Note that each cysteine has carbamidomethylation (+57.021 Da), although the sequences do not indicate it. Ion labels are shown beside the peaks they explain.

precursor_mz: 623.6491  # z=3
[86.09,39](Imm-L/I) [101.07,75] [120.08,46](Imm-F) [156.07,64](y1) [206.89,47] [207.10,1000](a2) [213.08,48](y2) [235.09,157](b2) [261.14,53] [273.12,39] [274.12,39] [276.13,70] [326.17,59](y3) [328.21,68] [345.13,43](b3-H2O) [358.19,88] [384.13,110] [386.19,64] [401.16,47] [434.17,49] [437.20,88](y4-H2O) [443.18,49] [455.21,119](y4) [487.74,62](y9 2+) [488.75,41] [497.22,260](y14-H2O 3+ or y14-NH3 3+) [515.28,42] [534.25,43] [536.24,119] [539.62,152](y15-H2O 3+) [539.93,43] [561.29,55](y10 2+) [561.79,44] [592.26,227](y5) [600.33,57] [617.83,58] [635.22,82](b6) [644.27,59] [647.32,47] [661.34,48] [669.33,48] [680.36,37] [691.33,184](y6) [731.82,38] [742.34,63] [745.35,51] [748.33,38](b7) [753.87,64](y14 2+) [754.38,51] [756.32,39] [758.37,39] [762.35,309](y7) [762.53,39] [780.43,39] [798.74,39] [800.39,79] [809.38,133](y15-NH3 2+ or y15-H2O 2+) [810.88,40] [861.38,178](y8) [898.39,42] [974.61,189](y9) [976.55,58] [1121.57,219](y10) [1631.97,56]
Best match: SFQGTNLFLVAVHELGH, very strong, 99%
Molecular formula: C86H129N23O24
Error: -17.4 ppm
Intensity explained: 64%
Cleavages seen: 13 of 16
From protein: Macrophage metalloelastase (Mmp12, P34960)
Position in protein: 210-226
Protein's organism: Mus musculus
Neutral mass: 1867.925 Da

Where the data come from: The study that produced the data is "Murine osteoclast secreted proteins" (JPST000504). Species of origin: Mus musculus. Peptides were generated by digestion with trypsin. Fragment m/z values are accurate only to about 0.5.